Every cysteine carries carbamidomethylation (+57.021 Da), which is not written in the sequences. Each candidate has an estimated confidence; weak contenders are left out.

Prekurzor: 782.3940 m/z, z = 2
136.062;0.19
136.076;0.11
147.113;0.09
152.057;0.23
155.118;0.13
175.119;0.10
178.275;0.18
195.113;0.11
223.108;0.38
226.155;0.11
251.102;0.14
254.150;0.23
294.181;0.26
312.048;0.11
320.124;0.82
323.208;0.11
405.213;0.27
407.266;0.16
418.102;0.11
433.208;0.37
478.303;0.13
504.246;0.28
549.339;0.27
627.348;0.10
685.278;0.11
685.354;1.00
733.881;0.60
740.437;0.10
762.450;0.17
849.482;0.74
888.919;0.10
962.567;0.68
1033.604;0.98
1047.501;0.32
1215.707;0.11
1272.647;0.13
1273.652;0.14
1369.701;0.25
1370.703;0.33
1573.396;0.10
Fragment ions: 147.113: y1 +K, 294.181: y2 +F, 407.266: y3 +I, 478.303: y4 +A, 549.339: y5 +A, 762.450: y7 +NV, 849.482: y8 +S, 962.567: y9 +L, 1033.604: y10 +A, 251.102: b2 +SY, 418.102: b3 +S(ph), 1215.707: y12-H3PO4, 320.124: b3-H3PO4, 433.208: b4-H3PO4, 504.246: b5-H3PO4, 223.108: a2, 136.076: immonium Y
What it could be:
#1 SYS(ph)IALSNVAAIFK (highly likely, 95%)
Modified residues: phosphorylation on S3
Precursor error: -0.7 ppm
Cleavages seen: 11 of 13
Order not shown by the fragments: S1-Y2, N8-V9

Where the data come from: Species listed for the study: Saccharomyces cerevisiae and Homo sapiens. Experimental condition: extract: phosphopeptides (Fe(III)-IMAC enrichment). Data were collected on Orbitrap Fusion Lumos.